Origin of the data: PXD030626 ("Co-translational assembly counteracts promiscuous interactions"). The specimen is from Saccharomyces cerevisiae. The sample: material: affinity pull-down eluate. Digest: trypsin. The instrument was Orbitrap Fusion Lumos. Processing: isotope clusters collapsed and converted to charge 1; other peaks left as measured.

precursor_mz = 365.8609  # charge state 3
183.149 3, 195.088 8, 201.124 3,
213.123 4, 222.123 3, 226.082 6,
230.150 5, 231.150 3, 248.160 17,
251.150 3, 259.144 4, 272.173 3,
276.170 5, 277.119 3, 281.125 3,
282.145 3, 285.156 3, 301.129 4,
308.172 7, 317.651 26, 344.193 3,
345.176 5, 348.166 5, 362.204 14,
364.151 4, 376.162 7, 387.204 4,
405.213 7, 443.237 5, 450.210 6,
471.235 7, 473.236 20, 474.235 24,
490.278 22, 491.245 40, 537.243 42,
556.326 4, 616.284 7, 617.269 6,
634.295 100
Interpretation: KFESLENTK
How sure: 99%
Other possibilities: none
PTMs: none | Formula: C48H78N12O17 | Calculated mass: 1094.5608 Da | Mass error: +0.1 ppm | Matched intensity: 34% | From protein: NET1-associated nuclear protein 1 (NAN1, Q02931) | Precursor neutral mass: 1094.561 Da | Order not shown by the fragments: K1-F2, S4-L5, T8-K9
Fragment ions: 230.150 [y_2-H2O] | 248.160 [y_2] | 259.144 [b_2-NH3] | 276.170 [b_2] | 344.193 [y_3-H2O] | 345.176 [y_3-NH3] | 362.204 [y_3] | 364.151 [internal FES] | 387.204 [b_3-H2O] | 405.213 [b_3] | 473.236 [y_4-H2O] | 474.235 [b_4-H2O] | 491.245 [y_4]